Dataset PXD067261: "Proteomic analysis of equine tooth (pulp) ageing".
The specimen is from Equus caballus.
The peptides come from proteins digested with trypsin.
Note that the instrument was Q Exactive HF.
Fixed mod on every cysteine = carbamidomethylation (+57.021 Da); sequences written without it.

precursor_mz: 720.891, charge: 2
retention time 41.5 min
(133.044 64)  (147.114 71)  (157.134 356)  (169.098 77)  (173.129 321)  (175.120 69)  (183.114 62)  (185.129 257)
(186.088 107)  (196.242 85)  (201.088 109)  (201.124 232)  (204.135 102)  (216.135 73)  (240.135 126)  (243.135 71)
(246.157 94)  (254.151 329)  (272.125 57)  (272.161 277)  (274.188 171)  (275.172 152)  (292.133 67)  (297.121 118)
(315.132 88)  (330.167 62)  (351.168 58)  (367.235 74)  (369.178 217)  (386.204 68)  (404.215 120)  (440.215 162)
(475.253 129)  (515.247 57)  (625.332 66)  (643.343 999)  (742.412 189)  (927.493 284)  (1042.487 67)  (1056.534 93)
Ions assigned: 643.343 [y_7] | 157.134 [a_2] | 254.151 [b_3-H2O] | 173.129 [internal LS-CO] | 927.493 [y_10] | 272.161 [b_3] | 185.129 [b_2] | 201.124 [internal LS] | 369.178 [internal PAAE] | 742.412 [y_8] | 440.215 [internal PAAEA] | 275.172 [y_3] | 475.253 [y_5] | 240.135 [internal PAA] | 404.215 [y_4] | 297.121 [internal EGQ-H2O] | 201.088 [internal AE] | 186.088 [internal GQ] | 204.135 [y_2] | 1056.534 [y_11] | 315.132 [internal EGQ] | 169.098 [internal PA] | 367.235 [b_4-H2O] | 243.135 [internal LE] | 147.114 [y_1] | 386.204 [y_4-H2O] | 625.332 [y_7-H2O] | 183.114 [internal LS-H2O] | 330.167 [internal SLE] | 272.125 [internal AAE]
Leading candidate: ALSLEGQVPAAEAGK
Est. probability: 99%
Chemical formula: C62H105N17O22
Monoisotopic mass: 1439.7620 Da
Bond coverage: 11 of 14
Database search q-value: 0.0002
Protein match: Periaxin (PRX, A0A3Q2I4C1)
Measured neutral mass: 1439.767 Da